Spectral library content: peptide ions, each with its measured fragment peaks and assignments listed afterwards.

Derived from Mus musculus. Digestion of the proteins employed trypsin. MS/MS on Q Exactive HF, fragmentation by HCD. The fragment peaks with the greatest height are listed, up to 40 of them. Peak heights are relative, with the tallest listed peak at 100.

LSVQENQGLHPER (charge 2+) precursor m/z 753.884
129.102 51
130.086 15
136.075 11
147.112 18
175.118 56 "y1"
185.129 6
187.107 6 "int(SV)"
201.122 23 "b2"
212.102 13
223.505 7
228.133 16 "int(VQ)"
233.127 7
246.180 6
258.107 5 "int(QE)"
272.170 29
278.152 7
282.180 6 "b3-H2O"
295.112 7
315.166 5 "int(SVQ)"
347.168 7
379.206 5
401.213 100 "y3"
410.137 19
494.231 28
509.203 6
538.271 25 "y4"
646.315 6
708.372 23 "y6"
736.339 6
773.411 16
836.430 6 "y7"
924.401 6
950.472 26 "y8"
1003.502 21
1025.456 6
1079.519 36 "y9"
1106.549 7 "b10"
1190.531 10
1207.579 29 "y10"
1208.565 7
How sure: 0.99